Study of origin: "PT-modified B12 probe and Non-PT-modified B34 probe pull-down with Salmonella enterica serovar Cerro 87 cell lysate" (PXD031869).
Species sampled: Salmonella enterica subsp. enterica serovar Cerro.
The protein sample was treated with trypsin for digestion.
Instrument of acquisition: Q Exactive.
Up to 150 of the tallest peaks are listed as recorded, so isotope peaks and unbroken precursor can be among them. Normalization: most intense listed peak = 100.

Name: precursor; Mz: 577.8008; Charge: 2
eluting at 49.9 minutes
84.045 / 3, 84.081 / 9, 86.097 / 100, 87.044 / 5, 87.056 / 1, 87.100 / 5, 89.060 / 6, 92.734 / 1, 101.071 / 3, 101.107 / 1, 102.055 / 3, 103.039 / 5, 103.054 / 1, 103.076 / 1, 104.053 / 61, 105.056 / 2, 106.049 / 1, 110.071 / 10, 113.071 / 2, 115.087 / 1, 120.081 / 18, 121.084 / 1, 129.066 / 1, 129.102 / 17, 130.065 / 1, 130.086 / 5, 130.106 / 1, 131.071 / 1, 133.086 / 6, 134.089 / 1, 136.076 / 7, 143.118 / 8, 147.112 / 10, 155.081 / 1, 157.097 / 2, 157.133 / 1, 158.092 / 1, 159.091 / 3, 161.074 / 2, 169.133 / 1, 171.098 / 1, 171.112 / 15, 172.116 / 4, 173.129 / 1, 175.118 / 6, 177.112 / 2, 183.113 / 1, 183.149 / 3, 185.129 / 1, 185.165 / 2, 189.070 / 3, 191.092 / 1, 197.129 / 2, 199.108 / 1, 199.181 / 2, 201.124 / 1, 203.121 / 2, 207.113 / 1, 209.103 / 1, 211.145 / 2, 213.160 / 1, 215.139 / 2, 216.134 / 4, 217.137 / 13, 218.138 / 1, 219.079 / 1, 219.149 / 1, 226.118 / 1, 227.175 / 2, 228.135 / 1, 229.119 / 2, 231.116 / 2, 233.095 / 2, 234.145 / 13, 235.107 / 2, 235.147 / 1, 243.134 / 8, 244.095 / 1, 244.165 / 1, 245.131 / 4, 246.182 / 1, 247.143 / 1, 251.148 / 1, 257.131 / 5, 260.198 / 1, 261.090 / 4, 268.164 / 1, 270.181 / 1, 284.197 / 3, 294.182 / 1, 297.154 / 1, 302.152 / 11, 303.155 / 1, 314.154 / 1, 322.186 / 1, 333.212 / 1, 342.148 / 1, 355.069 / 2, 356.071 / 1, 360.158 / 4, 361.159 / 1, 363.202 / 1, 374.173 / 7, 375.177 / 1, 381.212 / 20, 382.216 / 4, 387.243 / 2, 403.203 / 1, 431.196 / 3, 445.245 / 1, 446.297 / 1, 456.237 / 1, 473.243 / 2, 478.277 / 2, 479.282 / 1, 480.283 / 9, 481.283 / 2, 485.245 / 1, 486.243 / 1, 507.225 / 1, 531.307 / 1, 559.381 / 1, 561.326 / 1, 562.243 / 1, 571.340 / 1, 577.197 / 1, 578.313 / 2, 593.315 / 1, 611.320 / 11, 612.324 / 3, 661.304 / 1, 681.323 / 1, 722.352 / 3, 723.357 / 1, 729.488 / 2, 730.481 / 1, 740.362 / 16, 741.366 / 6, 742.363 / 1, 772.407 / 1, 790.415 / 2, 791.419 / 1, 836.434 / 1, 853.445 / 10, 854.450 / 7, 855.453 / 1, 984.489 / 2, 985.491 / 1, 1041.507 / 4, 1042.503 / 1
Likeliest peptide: LGMLEMVFSK, probability 99%
Theoretical neutral mass: 1153.5875 Da | Matched intensity: 78% | Backbone bonds with an ion: 9 of 9 | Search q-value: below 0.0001 | Measured neutral mass: 1153.587 Da | Order not fixed by the main ion series: none
Peak identities: 86.097: immonium L/I, 104.053: immonium M, 381.212: y3, 120.081: immonium F, 129.102: y1-H2O, 740.362: y6, 171.112: b2, 217.137: internal ML-CO, 234.145: y2, 302.152: b3, 611.320: y5, 853.445: y7, 147.112: y1, 84.081: immonium K-NH3, 480.283: y4, 143.118: a2, 243.134: internal LE, 374.173: internal MLE, 854.450: y7 isotope, 741.366: y6 isotope, 130.086: y1-NH3, 87.100: immonium L/I isotope, 261.090: internal EM, 245.131: internal ML, 216.134: y2-H2O, 172.116: b2 isotope, 1041.507: y9, 382.216: y3 isotope, 360.158: internal EMV, 189.070: internal GM, 612.324: y5 isotope, 102.055: immonium E, 722.352: y6-H2O, 431.196: internal GMLE, 84.045: immonium E-H2O, 215.139: internal LE-CO, 203.121: internal MV-CO, 161.074: internal GM-CO, 231.116: internal MV, 481.283: y4 isotope, 984.489: y8, 233.095: internal EM-CO, 473.243: internal LEMV, 105.056: immonium M isotope, 235.107: internal FS, 723.357: y6-H2O isotope, 342.148: internal EMV-H2O, 207.113: internal FS-CO, 303.155: b3 isotope, 1042.503: y9 isotope, 375.177: internal MLE isotope, 235.147: y2 isotope, 219.149: internal VF-CO, 363.202: y3-H2O, 985.491: y8 isotope, 101.107: immonium K, 507.225: internal EMVF, 361.159: internal EMV isotope, 121.084: immonium F isotope, 130.106: y1-H2O isotope, 593.315: y5-H2O, 855.453: y7 2nd isotope, 742.363: y6 2nd isotope, 218.138: internal ML-CO isotope, 247.143: internal VF